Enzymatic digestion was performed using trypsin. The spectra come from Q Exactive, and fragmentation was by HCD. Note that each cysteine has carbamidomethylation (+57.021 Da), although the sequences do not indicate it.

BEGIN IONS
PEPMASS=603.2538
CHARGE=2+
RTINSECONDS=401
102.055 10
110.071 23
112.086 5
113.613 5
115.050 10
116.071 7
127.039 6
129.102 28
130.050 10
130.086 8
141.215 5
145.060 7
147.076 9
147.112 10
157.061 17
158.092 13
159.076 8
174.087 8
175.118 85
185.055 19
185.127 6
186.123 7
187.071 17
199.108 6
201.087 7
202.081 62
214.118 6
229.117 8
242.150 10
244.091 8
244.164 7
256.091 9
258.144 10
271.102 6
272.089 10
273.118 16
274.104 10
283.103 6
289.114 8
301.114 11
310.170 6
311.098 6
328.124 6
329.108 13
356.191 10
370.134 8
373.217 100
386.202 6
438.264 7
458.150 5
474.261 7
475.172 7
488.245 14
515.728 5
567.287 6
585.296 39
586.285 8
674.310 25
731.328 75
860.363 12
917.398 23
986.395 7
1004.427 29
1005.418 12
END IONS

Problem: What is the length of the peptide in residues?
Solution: Its length is 12 residues.

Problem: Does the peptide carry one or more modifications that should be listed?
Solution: No, none.

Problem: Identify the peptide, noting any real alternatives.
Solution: SNSGEGGEDPTR, 99%

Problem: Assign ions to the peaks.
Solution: 102.055 (imm(E)) | 112.086 (imm(R-NH3)) | 115.050 (internal GG) | 145.060 (internal SG) | 158.092 (y(1)-NH3) | 159.076 (internal GE-CO) | 174.087 (a(2)) | 175.118 (y(1)) | 185.055 (b(2)-NH3) | 187.071 (internal GE) | 199.108 (internal PT) | 202.081 (b(2)) | 244.091 (internal GEG) | 256.091 (internal SGE-H2O) | 271.102 (b(3)-H2O) | 272.089 (b(3)-NH3) | 274.104 (internal SGE) | 289.114 (b(3)) | 301.114 (internal GEGG) | 328.124 (b(4)-H2O) | 329.108 (b(4)-NH3) | 356.191 (y(3)-NH3) | 373.217 (y(3)) | 458.150 (b(5)-NH3) | 475.172 (b(5)) | 488.245 (y(4)) | 674.310 (y(6)) | 731.328 (y(7)) | 860.363 (y(8)) | 917.398 (y(9)) | 1004.427 (y(10))

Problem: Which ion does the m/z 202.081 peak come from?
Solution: The m/z 202.081 peak is b(2), meaning the first 2 residues (SN), charge 1+.

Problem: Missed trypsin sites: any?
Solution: Zero.

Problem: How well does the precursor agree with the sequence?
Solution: The error is -2.1 ppm, given a calculated m/z of 603.2551.

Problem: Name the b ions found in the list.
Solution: b2, b3 and b5.